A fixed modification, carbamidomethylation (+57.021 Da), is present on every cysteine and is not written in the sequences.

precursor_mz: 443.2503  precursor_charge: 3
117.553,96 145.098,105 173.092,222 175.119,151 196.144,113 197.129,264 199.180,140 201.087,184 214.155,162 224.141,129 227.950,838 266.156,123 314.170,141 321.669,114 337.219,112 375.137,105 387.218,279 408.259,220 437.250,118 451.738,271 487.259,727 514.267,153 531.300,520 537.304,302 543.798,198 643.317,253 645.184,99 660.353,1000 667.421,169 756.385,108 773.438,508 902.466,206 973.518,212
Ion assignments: y1 +R (175.119) | y4 +NKN (531.300) | y4(2+) (266.156) | y5 +E (660.353) | y6 +L (773.438) | y6(2+) (387.218) | y7 +E (902.466) | y7(2+) (451.738) | y8 +A (973.518) | y8(2+) (487.259) | y9(2+) +I (543.798) | y4-NH3 (514.267) | y5-NH3 (643.317) | y5-H2O(2+) (321.669) | y6-NH3 (756.385) | b2-H2O (224.141) | b3-H2O (337.219) | b4-H2O (408.259) | b5-H2O (537.304) | a2 (214.155) | precursor-H2O(3+) (437.250) | internal-AE-CO (173.092) | internal-AE (201.087) | internal-IAE (314.170)
Candidate: QLIAELENKNR, 0.99
Modified residues: none
Theoretical neutral mass: 1326.7256 Da
Explained intensity: 77%
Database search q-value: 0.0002
Precursor neutral mass: 1326.729 Da
Order not fixed by the main ion series: Q1-L2, N8-N10

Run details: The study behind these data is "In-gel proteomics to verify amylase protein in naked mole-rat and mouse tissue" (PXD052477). Species listed for the study: Mus musculus and Heterocephalus glaber. Recorded for this sample: extract: in-gel tryptic digest. The peptides come from proteins digested with trypsin. These are HCD spectra acquired on Orbitrap Exploris 480.